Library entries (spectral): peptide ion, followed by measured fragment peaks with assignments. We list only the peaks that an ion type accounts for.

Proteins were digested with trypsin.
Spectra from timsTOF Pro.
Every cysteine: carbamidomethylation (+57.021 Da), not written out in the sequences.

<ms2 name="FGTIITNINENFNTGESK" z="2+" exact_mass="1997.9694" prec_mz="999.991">
<mz_array>306.144 363.191 391.230 419.226 420.210 504.313 521.252 532.308 615.342 729.380 747.402 782.358 860.483 896.407 990.986 991.478 1025.447 1139.488 1252.574 1366.624 1467.668 1998.967</mz_array>
<intensity_array>0.043 0.013 0.055 0.028 0.014 0.036 0.036 0.070 0.018 0.030 0.040 0.048 0.051 0.034 0.028 0.114 0.014 0.138 0.046 0.015 0.068 1.000</intensity_array>
<annotation>"b3" "y3" "a4" "b4" "y4" "a5" "y5" "b5" "b6-H2O" "b7-H2O" "b7" "y7" "b8" "y8" "precursor-H2O^2+" "precursor-NH3^2+" "y9" "y10" "y11" "y12" "y13" "precursor"</annotation>
</ms2>
Posterior probability: 99%

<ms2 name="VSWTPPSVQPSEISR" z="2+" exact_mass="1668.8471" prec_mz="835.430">
<mz_array>355.175 373.187 446.235 456.221 474.233 509.271 553.273 571.286 589.810 688.359 816.422 854.436 915.482 982.495 1002.517 1099.571 1196.623 1297.669</mz_array>
<intensity_array>0.031 0.021 0.018 0.032 0.025 0.017 0.017 0.011 0.010 0.088 0.033 0.015 0.010 0.016 0.023 0.099 1.000 0.060</intensity_array>
<annotation>"b3-H2O" "b3" "a4" "b4-H2O" "b4" "PPSVQ internal" "b5-H2O" "b5" "y11-H2O^2+" "y6" "y7" "b8" "y8" "b9" "y9" "y10" "y11" "y12"</annotation>
</ms2>
Posterior probability: 99%

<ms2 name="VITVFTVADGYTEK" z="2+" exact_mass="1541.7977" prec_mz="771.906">
<mz_array>296.196 314.209 348.188 542.333 597.285 712.307 762.897 783.356 864.406 882.419 983.465 1112.525 1130.535 1229.595 1330.648</mz_array>
<intensity_array>0.210 0.262 0.065 0.068 0.318 0.103 0.072 0.722 0.045 0.105 0.555 0.110 1.000 0.221 0.078</intensity_array>
<annotation>"b3-H2O" "b3" "TVF internal" "b5-H2O" "y5" "y6" "precursor-H2O^2+" "y7" "y8-H2O" "y8" "y9" "y10-H2O" "y10" "y11" "y12"</annotation>
</ms2>
Posterior probability: 99%

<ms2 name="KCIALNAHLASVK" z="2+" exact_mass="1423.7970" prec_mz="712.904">
<mz_array>333.208 345.157 402.215 404.247 473.251 517.336 581.312 586.334 590.318 630.845 631.344 648.854 654.392 700.377 725.429 839.467 880.481 908.475 952.556 1021.565 1023.591 1092.591 1118.648 1136.677 1179.630 1278.698 1296.705 1424.799</mz_array>
<intensity_array>0.014 0.021 0.019 0.060 0.027 0.012 0.056 0.048 0.023 0.031 0.038 0.081 0.034 0.024 0.065 0.064 0.019 0.071 0.067 0.016 0.144 0.073 0.011 0.077 0.051 0.023 0.100 1.000</intensity_array>
<annotation>"y3" "CIA internal" "b3" "y4" "b4" "y5" "b11-H2O^2+" "b5" "b11^2+" "b12-H2O^2+" "b12-NH3^2+" "y12^2+" "y6" "b6" "y7" "y8" "a8" "b8" "y9" "b9" "y10" "b10" "y11-H2O" "y11" "b11" "b12" "y12" "precursor"</annotation>
</ms2>
Posterior probability: 99%